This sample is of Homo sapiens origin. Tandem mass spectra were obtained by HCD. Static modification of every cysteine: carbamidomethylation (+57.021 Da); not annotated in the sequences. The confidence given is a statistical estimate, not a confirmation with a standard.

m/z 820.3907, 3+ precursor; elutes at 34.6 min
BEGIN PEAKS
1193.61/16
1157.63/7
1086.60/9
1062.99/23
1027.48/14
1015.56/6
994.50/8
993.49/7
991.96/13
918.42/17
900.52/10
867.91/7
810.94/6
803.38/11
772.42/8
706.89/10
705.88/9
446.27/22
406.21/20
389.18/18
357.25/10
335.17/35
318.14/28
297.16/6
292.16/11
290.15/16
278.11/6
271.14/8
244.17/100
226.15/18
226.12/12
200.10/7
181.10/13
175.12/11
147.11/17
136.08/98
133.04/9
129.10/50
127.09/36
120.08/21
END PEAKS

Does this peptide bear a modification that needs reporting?
Yes. On the peptide: carbamylation on the N-terminus.

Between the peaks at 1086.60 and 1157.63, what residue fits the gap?
Here the gap is 71.03, a match for alanine (A) with its residue mass of 71.04.

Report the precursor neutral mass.
In daltons, 2458.150, from (m/z − 1.00728) × 3.

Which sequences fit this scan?
1. (+43.01)-YKAAFTECCQAADKAACLLPK | almost certain

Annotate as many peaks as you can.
[(244.17, "y2"), (136.08, "immonium Y"), (129.10, "y1-18"), (335.17, "b2"), (318.14, "b2-17"), (1062.99, "y19^2+"), (120.08, "immonium F"), (406.21, "b3"), (389.18, "b3-17"), (226.15, "y2-18"), (147.11, "y1"), (918.42, "y16^2+"), (290.15, "internal AAF"), (1027.48, "y18^2+"), (991.96, "y17^2+"), (803.38, "y14^2+"), (900.52, "y8"), (357.25, "y3"), (133.04, "immonium C(cam)"), (1086.60, "y10"), (271.14, "internal QAA"), (200.10, "internal QA"), (1157.63, "y11"), (867.91, "y15^2+"), (1015.56, "y9")]